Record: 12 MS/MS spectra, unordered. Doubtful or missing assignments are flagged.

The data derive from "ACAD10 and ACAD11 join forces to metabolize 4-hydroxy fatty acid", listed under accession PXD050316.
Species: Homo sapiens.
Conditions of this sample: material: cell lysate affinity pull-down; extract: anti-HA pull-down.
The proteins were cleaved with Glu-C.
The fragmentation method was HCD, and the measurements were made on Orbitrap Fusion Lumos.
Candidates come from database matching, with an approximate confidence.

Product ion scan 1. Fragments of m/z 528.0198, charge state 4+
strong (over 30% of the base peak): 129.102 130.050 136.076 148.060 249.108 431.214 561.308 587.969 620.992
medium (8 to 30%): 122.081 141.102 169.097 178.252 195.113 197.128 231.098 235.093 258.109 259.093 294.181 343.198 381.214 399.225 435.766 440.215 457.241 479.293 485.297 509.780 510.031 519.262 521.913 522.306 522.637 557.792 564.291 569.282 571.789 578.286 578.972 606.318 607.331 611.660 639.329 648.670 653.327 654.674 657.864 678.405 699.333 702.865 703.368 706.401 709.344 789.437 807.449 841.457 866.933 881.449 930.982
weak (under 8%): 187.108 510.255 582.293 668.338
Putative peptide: KDVNPGGKEETPGQRPAVTE
Confidence: 90%
Not ruled out: n/a
Protein: Serine/arginine repetitive matrix protein 2 (SRRM2, Q9UQ35)
Order not fixed by the main ion series: K1-V3, K8-T11, P12-P16
Labelled peaks: y1-18 130.05, y1 148.06, y2-18 231.10, y2 249.11, b3 343.20, b4-17 440.22, b4 457.24, y15^3 519.26, b16^3 564.29, b11-18^2 569.28, b11^2 578.29, b17^3 587.97, internal PGQRPA 607.33, b18^3 620.99, b19^3 654.67, b7 668.34, b17^2 881.45, b18^2 930.98

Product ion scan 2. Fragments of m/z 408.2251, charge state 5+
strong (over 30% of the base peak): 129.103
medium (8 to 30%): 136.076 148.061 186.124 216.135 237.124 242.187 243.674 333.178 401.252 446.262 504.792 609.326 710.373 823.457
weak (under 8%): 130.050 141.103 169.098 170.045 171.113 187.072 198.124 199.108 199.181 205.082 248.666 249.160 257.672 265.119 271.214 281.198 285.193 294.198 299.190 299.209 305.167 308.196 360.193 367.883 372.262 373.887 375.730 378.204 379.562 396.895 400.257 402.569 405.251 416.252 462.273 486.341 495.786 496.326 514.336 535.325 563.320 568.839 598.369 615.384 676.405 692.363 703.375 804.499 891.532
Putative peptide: LINAAKGSSNSYAIKKKDE
Confidence: 60%
Not ruled out: anything else, 40%
Labelled peaks: y1-18 130.05, Imm-Y 136.08, y1 148.06, a2 199.18, y7^2 416.25

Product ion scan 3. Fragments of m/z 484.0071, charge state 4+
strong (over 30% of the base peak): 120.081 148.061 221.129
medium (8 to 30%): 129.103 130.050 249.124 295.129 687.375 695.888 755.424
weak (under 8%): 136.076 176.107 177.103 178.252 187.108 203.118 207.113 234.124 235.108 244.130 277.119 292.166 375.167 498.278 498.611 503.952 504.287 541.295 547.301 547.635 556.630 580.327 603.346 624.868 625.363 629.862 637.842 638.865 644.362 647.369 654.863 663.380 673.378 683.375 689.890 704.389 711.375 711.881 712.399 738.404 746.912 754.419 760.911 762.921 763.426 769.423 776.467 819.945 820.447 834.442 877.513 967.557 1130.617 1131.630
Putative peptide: TFSGVYKKLTGKDVNFE
Confidence: 90%
Not ruled out: n/a
Protein: Small ribosomal subunit protein eS7 (RPS7, P62081)
Order not fixed by the main ion series: T1-F2, S3-V14
Labelled peaks: Imm-F 120.08, y1-18 130.05, Imm-Y 136.08, y1 148.06, internal FS-28 207.11, a2 221.13, internal FS 235.11, internal KD 244.13, b2 249.12, y2-18 277.12, internal YK 292.17, y2 295.13, b4-18 375.17, b9-17^2 504.29, b12-17^2 647.37, b13-18^2 704.39, b14-17^2 754.42, b14^2 762.92, b14^2 M+1 763.43, b15^2 819.95, b15^2 M+1 820.45, y15-17^2 834.44

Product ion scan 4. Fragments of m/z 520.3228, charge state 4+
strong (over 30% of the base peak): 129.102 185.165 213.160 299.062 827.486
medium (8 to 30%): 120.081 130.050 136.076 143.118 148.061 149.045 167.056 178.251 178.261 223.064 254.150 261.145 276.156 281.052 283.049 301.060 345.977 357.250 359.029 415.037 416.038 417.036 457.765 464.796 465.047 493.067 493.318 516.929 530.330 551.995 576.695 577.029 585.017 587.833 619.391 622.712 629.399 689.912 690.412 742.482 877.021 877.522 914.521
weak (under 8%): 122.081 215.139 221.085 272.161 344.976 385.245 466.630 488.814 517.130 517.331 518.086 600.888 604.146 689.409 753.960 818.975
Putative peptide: IVLVGGSTRIPKIQQLVKE
Confidence: 90%
Not ruled out: n/a
Protein: Endoplasmic reticulum chaperone BiP (HSPA5, P11021)
Order not fixed by the main ion series: I1-V2, G5-V17
Labelled peaks: y1-18 130.05, y1 148.06, a2 185.17, b2 213.16, y2 276.16, y15^3 552.00, y16^3 585.02, y17^3 622.71, y15-17^2 818.98, y15^2 827.49, y16^2 877.02, y16^2 M+1 877.52

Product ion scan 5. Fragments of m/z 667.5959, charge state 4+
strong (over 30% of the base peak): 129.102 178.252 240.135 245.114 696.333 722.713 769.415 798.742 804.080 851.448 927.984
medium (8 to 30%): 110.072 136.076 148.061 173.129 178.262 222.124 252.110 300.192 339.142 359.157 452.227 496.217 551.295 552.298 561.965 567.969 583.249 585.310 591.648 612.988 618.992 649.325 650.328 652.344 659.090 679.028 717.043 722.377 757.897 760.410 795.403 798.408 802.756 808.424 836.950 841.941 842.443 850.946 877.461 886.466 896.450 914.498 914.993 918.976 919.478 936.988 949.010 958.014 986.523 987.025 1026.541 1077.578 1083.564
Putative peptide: EKPGDRGKLARASGNYATVISHNPE
Confidence: 90%
Not ruled out: n/a
Protein: Large ribosomal subunit protein uL2 (RPL8, P62917)
Order not fixed by the main ion series: E1-K2, P3-N15
Labelled peaks: Imm-H 110.07, Imm-Y 136.08, y1 148.06, b2-18 240.14, y2 245.11, internal HN 252.11, internal VIS 300.19, internal SHN 339.14, y3 359.16, internal ISHN 452.23, y4 496.22, y5 583.25, y6 696.33, b15-18^2 760.41, b15^2 769.42, y7 795.40, y23^3 804.08, b23^3 808.42, b16-18^2 841.94, b16-18^2 M+1 842.44, b16^2 850.95, b16^2 M+1 851.45, b17-18^2 877.46, b17^2 886.47, y8 896.45, b18-18^2 927.98, b18^2 936.99, b19^2 986.52, b19^2 M+1 987.03, b21-18^2 1077.58

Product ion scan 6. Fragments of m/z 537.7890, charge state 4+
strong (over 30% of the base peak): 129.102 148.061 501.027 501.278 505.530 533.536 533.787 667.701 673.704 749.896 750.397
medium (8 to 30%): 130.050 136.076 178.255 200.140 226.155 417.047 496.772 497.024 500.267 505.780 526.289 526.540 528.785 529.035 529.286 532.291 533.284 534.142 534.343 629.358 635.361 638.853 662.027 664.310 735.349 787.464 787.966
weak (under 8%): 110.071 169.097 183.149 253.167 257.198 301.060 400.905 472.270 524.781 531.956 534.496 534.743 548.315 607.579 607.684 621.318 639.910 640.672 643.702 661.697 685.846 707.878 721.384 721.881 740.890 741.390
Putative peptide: LRQKYNVRSMPIRKDDE
Confidence: 90%
Not ruled out: n/a
Order not fixed by the main ion series: L1-M10, P11-R13, K14-D15
Labelled peaks: y1-18 130.05, Imm-Y 136.08, y1 148.06, b2-17 253.17, precursor-18^4 533.28, precursor-17^4 533.54, precursor-17^4 M+1 533.79, b13^3 548.32, b15^3 629.36, b10^2 638.85, b16^3 667.70

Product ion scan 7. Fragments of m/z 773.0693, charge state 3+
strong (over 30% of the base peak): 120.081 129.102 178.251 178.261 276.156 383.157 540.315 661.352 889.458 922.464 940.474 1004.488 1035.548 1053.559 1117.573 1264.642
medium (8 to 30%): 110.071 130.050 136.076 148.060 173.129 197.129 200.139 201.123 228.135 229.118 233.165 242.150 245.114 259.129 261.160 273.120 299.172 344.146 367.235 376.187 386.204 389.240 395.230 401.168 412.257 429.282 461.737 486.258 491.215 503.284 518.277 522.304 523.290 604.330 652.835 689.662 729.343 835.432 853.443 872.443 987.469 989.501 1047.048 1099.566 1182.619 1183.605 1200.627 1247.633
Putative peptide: QLGLQPSESIFLDDLGTNLKE
Confidence: 99%
Not ruled out: n/a
Protein: Acyl-CoA dehydrogenase family member 10 (ACAD10, Q6JQN1)
Order not fixed by the main ion series: Q1-L2, P6-E8, D14-L15
Labelled peaks: Imm-F 120.08, y1-18 130.05, y1 148.06, internal SI-28 173.13, internal NL-28 200.14, internal SI 201.12, internal NL 228.14, internal LD 229.12, internal IF-28 233.17, b2 242.15, y2-17 259.13, internal IF 261.16, internal GTN 273.12, y2 276.16, b3 299.17, internal LDD 344.15, internal FLD 376.19, internal LGTN 386.20, y3 389.24, b4-17 395.23, internal PSES 401.17, b4 412.26, y4-17 486.26, internal FLDD 491.22, y4 503.28, b5-18 522.30, b5-17 523.29, b5 540.32, y5 604.33, y6 661.35, b8-18 835.43, b8 853.44, y8-17 872.44, y8 889.46, b9-18 922.46, b9 940.47, y9-17 987.47, y9 1004.49, b10-18 1035.55, b10 1053.56, y10-18 1099.57, y10 1117.57, b11-18 1182.62, b11-17 1183.61, b11 1200.63, y11 1264.64

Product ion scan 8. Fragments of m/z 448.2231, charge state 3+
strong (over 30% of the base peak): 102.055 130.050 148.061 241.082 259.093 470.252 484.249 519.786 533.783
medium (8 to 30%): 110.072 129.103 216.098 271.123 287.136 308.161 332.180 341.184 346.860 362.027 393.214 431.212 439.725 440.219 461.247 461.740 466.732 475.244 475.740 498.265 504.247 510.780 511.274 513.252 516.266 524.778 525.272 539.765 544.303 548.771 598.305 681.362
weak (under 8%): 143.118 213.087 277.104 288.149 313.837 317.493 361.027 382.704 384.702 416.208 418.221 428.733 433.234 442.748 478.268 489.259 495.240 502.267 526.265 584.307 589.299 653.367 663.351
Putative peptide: MRQKHSQAVEE
Confidence: 99%
Not ruled out: n/a
Protein: Myosin-9 (MYH9, P35579)
Order not fixed by the main ion series: M1-R2, Q7-A8
Labelled peaks: Imm-E 102.06, Imm-H 110.07, y1-18 130.05, y1 148.06, internal SQ 216.10, y2-18 259.09, b2-17 271.12, y2 277.10, internal SQA 287.14, b2 288.15, b5-18^2 332.18, b5^2 341.18, b6^2 384.70, b3 416.21, b7-18^2 439.73, b7-17^2 440.22, b8-18^2 475.24, b8-17^2 475.74, b8^2 484.25, b9-18^2 524.78, b9-17^2 525.27, b9^2 533.78, b4 544.30, b10-18^2 589.30, b10^2 598.31, a5 653.37, b5-18 663.35, b5 681.36

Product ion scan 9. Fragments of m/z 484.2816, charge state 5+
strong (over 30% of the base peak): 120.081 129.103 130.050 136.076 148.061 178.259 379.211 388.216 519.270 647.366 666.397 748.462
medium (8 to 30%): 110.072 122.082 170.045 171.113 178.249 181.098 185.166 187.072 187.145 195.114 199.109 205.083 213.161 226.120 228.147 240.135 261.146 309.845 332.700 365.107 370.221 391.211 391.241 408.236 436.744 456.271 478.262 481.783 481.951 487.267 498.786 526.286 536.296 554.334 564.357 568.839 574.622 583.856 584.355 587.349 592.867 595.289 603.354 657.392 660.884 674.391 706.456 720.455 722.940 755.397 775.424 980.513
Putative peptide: RAYQKQPTIFQNKKRVLLGE
Confidence: 99%
Not ruled out: n/a
Protein: Small ribosomal subunit protein uS17 (RPS11, P62280)
Order not fixed by the main ion series: R1-A2, Q11-L18
Labelled peaks: Imm-F 120.08, y1-18 130.05, Imm-Y 136.08, y1 148.06, internal LG 171.11, internal PT-18 181.10, internal VL-28 185.17, y2-18 187.07, internal PT 199.11, y2 205.08, internal VL 213.16, internal QP 226.12, b2 228.15, b6-18^2 379.21, b6^2 388.22, b3 391.21, b7^2 436.74, b8-18^2 478.26, b8^2 487.27, b4 519.27, y10-18^2 583.86, y10-17^2 584.36, y10^2 592.87, b5 647.37, y11-18^2 657.39, y11^2 666.40, y12^2 722.94, b6 775.42

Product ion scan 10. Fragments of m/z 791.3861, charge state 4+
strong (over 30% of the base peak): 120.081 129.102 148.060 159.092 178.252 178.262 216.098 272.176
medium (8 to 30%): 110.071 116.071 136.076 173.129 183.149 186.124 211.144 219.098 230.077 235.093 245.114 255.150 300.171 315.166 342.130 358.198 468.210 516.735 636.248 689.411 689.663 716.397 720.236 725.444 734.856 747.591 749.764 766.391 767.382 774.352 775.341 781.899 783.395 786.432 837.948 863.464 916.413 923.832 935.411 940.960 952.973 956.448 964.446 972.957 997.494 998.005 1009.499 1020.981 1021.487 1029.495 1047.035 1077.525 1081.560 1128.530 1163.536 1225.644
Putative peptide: WLMKNM[Oxidation]DPLNDNIATLLHQSSDKFVSE
Confidence: 45%
Not ruled out: WLM[Oxidation]KNMDPLNDNIATLLHQSSDKFVSE, 40%
These differ only in where the modification sits.
Protein: Myosin-9 (MYH9, P35579)
Labelled peaks (best match): Imm-H 110.07, Imm-F 120.08, y1 148.06, Imm-W 159.09, y2 235.09, a2 272.18, b2 300.17, b7^2 468.21, b8^2 516.74, b7 935.41, y18^2 1009.50, b9-17 1128.53, y10 1163.54

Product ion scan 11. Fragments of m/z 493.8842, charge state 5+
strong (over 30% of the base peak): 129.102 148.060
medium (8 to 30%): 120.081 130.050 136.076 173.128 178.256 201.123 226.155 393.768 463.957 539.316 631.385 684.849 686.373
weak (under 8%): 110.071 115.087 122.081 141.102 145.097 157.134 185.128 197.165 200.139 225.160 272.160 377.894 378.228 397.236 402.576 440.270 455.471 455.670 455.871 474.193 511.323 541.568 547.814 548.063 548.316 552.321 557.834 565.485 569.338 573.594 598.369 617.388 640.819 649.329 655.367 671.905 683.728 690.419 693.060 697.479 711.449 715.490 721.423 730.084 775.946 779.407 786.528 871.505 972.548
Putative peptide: KLPRYYKNIGLGFKTPKEAIE
Confidence: 60%
Not ruled out: anything else, 40%
Labelled peaks: Imm-F 120.08, y1-18 130.05, Imm-Y 136.08, y1 148.06, b2-17 225.16, y6 686.37, b13^2 775.95

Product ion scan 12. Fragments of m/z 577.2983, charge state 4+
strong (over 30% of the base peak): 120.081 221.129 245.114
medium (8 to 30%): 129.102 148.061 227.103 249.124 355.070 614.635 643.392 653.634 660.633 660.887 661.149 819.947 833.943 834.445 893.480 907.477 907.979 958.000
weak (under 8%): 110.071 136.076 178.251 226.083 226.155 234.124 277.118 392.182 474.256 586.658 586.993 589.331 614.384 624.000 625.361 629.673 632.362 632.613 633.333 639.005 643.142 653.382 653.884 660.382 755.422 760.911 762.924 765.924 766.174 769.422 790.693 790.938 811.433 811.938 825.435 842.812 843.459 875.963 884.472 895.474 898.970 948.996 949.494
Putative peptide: TFSGVYKKLTGKDVNFEFPE
Confidence: 90%
Not ruled out: n/a
Protein: Small ribosomal subunit protein eS7 (RPS7, P62081)
Order not fixed by the main ion series: T1-F2, S3-V5, Y6-V14
Labelled peaks: Imm-F 120.08, Imm-Y 136.08, y1 148.06, a2 221.13, y2-18 227.10, y2 245.11, b2 249.12, internal FE 277.12, y3 392.18, b17^3 639.01, b14^2 762.92, b15-17^2 811.43, b15-17^2 M+1 811.94, b15^2 819.95, b16-18^2 884.47, b16^2 893.48, y15-18^2 898.97, y15^2 907.98, b17-18^2 949.00, b17-17^2 949.49, b17^2 958.00